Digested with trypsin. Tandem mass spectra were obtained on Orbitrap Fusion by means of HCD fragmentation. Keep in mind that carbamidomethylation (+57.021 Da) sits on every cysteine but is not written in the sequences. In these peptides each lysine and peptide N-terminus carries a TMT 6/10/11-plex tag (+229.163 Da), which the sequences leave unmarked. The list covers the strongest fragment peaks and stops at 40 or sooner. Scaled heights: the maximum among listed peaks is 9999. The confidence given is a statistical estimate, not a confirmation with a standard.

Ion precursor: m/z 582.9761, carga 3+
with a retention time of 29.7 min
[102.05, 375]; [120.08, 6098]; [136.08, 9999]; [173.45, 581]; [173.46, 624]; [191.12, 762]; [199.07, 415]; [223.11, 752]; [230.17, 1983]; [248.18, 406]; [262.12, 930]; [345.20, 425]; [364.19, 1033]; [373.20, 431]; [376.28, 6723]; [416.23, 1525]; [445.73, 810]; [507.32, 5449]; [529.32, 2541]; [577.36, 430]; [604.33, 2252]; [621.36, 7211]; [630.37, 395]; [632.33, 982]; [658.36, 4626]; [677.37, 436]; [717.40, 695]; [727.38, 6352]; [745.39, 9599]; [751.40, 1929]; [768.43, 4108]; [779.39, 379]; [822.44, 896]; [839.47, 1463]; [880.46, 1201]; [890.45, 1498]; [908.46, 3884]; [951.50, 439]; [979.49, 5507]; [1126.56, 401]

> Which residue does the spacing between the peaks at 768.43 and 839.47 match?
The interval measures 71.04 and matches alanine (A), residue mass 71.04.

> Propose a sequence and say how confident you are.
N(deam)ALESYAFNMK
Reliability: high
Could also be: nothing close

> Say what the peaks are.
102.05 = imm E, 120.08 = imm F, 136.08 = imm Y, 230.17 = intact tag, 262.12 = internal FN, 345.20 = b1, 376.28 = y1, 416.23 = b2, 507.32 = y2, 529.32 = b3, 604.33 = y3-NH3, 621.36 = y3, 630.37 = a4, 658.36 = b4, 717.40 = a5, 727.38 = b5-H2O, 745.39 = b5, 751.40 = y4-NH3, 768.43 = y4, 822.44 = y5-NH3, 839.47 = y5, 880.46 = a6, 890.45 = b6-H2O, 908.46 = b6, 951.50 = a7, 979.49 = b7, 1126.56 = b8